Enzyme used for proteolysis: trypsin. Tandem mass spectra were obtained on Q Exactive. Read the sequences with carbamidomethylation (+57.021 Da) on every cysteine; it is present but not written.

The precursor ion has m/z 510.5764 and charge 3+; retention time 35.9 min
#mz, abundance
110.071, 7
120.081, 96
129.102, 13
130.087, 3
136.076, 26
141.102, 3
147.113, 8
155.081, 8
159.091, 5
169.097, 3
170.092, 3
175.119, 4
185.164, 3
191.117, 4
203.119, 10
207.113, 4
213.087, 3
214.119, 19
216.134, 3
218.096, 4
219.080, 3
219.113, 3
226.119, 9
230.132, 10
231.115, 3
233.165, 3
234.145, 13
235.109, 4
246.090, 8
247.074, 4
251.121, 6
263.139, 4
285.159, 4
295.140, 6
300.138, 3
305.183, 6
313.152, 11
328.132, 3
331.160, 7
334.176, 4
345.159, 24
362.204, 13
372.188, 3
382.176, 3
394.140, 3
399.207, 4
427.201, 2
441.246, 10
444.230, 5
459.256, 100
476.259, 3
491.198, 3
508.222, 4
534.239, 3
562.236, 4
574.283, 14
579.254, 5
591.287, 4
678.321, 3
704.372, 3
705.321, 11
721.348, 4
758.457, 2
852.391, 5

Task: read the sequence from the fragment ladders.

Precursor: m/z 510.5764; charge: 3+; neutral mass: 1528.707 Da.

y series, C-terminal end first, starting from the mass of water plus a proton (19.018):
y1 147.113: +128.095 = K
y2 234.145: +87.032 = S
y3 305.183: +71.038 = A
y4 362.204: +57.021 = G
y5 459.256: +97.052 = P
y6 574.283: +115.027 = D
y7 705.321: +131.038 = M
y8 852.391: +147.070 = F
From the last y ion up to MH+: 677.32 = a gap (residues unknown)

b ladder from the N-terminus, baseline proton = 1.007:
b2 214.119: +213.112 = a gap (could be G + R, or N + V, in either order)
b3 345.159: +131.040 = M
b4 444.230: +99.071 = V
b6 678.321: +234.091 = a gap (could be A + Y, or F + S, in either order)

Reading, N- to C-terminus: <gap 213.112>MV<gap 234.091>FMDPGASK (unresolved stretches are given as masses).

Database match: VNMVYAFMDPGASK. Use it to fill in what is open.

VN accounts for the 213.112 gap (calc. 213.111).
YA accounts for the 234.091 gap (calc. 234.100).
Peptide mass: 1528.705 Da (calculated).

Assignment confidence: 99%
Peak assignments:
147.113,y1
234.145,y2
305.183,y3
362.204,y4
459.256,y5
230.132,y5(2+)
574.283,y6
705.321,y7
852.391,y8
214.119,b2
345.159,b3
444.230,b4
678.321,b6
129.102,y1-H2O
130.087,y1-NH3
216.134,y2-H2O
441.246,y5-H2O
328.132,b3-NH3
427.201,b4-NH3
155.081,int. PG
191.117,int. AF-CO
203.119,int. MV-CO
207.113,int. YA-CO
213.087,int. DP
218.096,int. NM-CO
219.080,int. MD-CO
219.113,int. AF
226.119,int. PGA
231.115,int. MV
235.109,int. YA
246.090,int. NM
247.074,int. MD
263.139,int. VY
313.152,int. PGAS
334.176,int. VYA
382.176,int. YAF
394.140,int. FMD
491.198,int. FMDP
508.222,int. NMVY
120.081,imm(F)
136.076,imm(Y)